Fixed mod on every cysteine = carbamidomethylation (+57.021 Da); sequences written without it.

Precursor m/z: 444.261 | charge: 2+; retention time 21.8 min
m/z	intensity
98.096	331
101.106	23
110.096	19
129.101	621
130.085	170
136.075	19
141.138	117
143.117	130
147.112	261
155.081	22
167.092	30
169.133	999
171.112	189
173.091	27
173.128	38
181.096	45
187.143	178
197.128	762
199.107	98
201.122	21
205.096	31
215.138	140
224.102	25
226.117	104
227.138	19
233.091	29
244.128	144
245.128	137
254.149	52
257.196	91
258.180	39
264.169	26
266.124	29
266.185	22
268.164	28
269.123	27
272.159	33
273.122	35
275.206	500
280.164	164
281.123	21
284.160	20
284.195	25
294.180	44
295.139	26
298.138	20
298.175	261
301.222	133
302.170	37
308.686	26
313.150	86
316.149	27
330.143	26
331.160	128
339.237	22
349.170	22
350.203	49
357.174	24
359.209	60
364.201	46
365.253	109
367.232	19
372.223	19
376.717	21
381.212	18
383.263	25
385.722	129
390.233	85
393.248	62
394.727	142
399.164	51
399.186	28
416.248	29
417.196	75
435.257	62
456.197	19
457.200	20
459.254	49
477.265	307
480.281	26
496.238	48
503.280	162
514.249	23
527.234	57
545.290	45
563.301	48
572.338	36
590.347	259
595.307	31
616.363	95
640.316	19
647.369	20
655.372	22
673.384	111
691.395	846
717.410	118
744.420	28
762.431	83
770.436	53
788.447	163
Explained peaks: -
Putative peptide: no confident match
Observed mass: 886.507 Da

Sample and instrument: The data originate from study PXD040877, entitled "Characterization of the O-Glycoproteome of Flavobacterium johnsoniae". Derived from Flavobacterium johnsoniae UW101. Experimental condition: strain: UW101; material: soluble fraction; extract: SDS-PAGE gel bands, trypsin digest. enzyme=trypsin. The experiment used Orbitrap Fusion Lumos as its mass spectrometer.